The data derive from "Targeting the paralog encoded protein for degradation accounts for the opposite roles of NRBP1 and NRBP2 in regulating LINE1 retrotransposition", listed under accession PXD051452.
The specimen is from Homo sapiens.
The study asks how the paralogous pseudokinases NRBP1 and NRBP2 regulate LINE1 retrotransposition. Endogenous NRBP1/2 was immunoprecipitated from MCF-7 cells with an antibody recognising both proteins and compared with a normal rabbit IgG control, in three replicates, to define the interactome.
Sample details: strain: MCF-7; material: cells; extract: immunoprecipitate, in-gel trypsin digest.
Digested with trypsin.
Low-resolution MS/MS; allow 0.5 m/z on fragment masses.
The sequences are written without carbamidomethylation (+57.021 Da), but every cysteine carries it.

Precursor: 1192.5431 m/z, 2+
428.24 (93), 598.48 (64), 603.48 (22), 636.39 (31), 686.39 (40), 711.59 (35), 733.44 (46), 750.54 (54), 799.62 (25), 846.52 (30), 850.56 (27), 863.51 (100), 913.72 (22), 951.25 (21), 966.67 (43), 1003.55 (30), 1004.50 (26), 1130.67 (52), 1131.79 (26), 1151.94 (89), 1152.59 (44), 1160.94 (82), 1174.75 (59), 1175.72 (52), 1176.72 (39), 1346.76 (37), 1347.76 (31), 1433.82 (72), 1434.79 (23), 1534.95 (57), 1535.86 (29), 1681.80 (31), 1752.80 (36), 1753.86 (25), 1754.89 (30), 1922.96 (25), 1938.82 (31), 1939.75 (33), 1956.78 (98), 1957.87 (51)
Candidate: QDMEQAM(ox)TSSEM(ox)ANSLGLPALK, 90%
PTMs: oxidation on M7 and oxidation on M12
Monoisotopic mass: 2383.0705 Da
Precursor error: +0.5 ppm
Intensity explained: 52%
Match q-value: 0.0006
Protein: ADP-ribosylation factor-like protein 1 (ARL1, P40616)
Location: 128-149
Observed mass: 2383.072 Da
Peaks accounted for: 1956.78 (b18), 428.24 (y4), 1433.82 (y14), 598.48 (y6), 1534.95 (y15), 1130.67 (y11), 1957.87 (b18 13C), 686.39 (b6-NH3), 1346.76 (y13), 1752.80 (y17), 711.59 (y7), 1939.75 (b18-H2O 13C), 1681.80 (y16), 1347.76 (y13 13C), 1938.82 (b18-H2O), 1535.86 (y15 13C), 850.56 (b7), 1131.79 (y11 13C), 1753.86 (y17 13C), 1434.79 (y14 13C), 951.25 (b8)